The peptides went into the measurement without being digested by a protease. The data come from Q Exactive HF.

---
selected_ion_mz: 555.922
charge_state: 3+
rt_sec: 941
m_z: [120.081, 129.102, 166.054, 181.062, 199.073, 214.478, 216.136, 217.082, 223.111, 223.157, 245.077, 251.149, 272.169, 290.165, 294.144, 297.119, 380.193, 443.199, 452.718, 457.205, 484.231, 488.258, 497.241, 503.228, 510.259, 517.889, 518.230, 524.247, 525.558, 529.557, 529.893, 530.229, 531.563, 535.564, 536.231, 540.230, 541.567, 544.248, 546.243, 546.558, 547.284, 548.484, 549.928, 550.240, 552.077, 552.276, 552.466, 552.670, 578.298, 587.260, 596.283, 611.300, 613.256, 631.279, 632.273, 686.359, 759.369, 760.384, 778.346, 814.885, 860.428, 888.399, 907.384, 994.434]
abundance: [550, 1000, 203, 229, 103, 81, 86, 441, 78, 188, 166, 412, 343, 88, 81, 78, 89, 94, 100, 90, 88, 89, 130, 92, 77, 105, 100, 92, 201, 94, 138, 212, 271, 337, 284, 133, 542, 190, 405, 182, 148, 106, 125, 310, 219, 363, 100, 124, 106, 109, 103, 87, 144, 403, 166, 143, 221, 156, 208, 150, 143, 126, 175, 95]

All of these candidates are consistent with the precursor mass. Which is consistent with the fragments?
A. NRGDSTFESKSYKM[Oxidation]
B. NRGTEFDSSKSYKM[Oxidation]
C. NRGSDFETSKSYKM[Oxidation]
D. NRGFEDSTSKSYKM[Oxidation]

The answer is NRGDSTFESKSYKM[Oxidation], option A. Matching b and y ions: 13 for A, 8 for B, 10 for C and 9 for D.

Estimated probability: 0.99
Interpreted peaks: 120.08 Imm-F | 166.05 y1+ | 294.14 y2+ | 380.19 y6++ | 443.20 b4+ | 457.21 y3+ | 530.23 b5+ | 544.25 y4+ | 549.93 precursor-H2O+++ | 550.24 precursor-NH3+++ | 596.28 b11-H2O++ | 631.28 b6+ | 759.37 y6+ | 778.35 b7+ | 888.40 y7+ | 907.38 b8+ | 994.43 b9+